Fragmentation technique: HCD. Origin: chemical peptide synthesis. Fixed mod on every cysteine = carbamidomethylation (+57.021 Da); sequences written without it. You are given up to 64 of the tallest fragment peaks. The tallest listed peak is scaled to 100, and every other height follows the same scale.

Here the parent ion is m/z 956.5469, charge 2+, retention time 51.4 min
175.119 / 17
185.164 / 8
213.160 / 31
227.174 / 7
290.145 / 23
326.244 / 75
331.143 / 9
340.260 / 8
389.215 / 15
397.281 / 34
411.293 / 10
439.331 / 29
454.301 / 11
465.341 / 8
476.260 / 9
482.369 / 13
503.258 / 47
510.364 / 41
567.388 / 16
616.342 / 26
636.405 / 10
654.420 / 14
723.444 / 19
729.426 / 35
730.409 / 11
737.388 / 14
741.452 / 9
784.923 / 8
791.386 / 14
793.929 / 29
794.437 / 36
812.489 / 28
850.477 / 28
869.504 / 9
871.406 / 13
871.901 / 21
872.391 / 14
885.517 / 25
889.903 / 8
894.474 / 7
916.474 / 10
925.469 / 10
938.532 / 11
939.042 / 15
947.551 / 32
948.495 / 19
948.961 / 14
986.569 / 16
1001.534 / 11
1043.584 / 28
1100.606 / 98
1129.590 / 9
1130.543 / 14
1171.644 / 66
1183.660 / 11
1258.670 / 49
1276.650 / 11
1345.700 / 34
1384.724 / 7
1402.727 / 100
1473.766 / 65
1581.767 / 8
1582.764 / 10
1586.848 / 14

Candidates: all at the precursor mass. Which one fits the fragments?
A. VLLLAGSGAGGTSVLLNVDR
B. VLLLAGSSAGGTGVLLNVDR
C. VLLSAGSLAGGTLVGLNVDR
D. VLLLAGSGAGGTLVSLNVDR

Answer B: VLLLAGSSAGGTGVLLNVDR.

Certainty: 0.99
Marked peaks:
175.12  y1
185.16  a2
213.16  b2
227.17  internal-LL
290.15  y2
326.24  b3
340.26  internal-LLL
389.22  y3
439.33  b4
482.37  a5
503.26  y4
510.36  b5
567.39  b6
616.34  y5
636.41  b7-H2O
654.42  b7
723.44  b8-H2O
729.43  y6
737.39  y16^2+
741.45  b8
784.92  y17-H2O^2+
793.93  y17^2+
794.44  y17^2+ iso1
812.49  b9
850.48  y18^2+
869.50  b10
885.52  y8
947.55  prec-H2O^2+
986.57  y9
1043.58  y10
1100.61  y11
1171.64  y12
1183.66  b14
1258.67  y13
1345.70  y14
1384.72  y15-H2O
1402.73  y15
1473.77  y16
1586.85  y17